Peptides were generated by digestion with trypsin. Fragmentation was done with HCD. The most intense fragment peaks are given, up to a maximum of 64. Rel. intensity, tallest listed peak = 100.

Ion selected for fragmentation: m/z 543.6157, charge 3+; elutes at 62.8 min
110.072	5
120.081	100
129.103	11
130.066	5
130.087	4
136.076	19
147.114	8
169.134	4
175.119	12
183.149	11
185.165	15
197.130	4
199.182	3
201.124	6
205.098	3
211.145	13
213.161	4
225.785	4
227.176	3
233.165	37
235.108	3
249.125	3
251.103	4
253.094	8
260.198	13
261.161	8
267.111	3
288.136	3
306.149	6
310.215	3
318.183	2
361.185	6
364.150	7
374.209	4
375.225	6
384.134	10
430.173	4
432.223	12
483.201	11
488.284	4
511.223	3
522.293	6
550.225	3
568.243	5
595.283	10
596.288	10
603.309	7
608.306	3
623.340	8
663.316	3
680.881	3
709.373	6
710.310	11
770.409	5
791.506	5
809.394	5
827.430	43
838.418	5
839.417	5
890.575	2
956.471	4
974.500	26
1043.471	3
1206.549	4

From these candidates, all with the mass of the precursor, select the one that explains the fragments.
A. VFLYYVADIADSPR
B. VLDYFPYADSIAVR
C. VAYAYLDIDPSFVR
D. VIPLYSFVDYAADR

Candidate D. How many b and y ions match? 1 for A, 2 for B, 1 for C and 10 for D.

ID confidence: near certain, 99%
Identified fragments:
mz,ion
175.119,y1
361.185,y3
432.223,y4
595.283,y5
710.310,y6
809.394,y7
1043.471,y9
1206.549,y10
213.161,b2
310.215,b3
185.165,a2
306.149,int YAA
374.209,int PLY
120.081,Imm-F
136.076,Imm-Y
Likely co-fragmented peptide: IFGFTFDLK [z=2] - y1 147.114, y2 260.198, b2 261.161, b3 318.183, y3 375.225, y4 522.293, y5 623.340, y6 770.409, y7 827.430, y8 974.500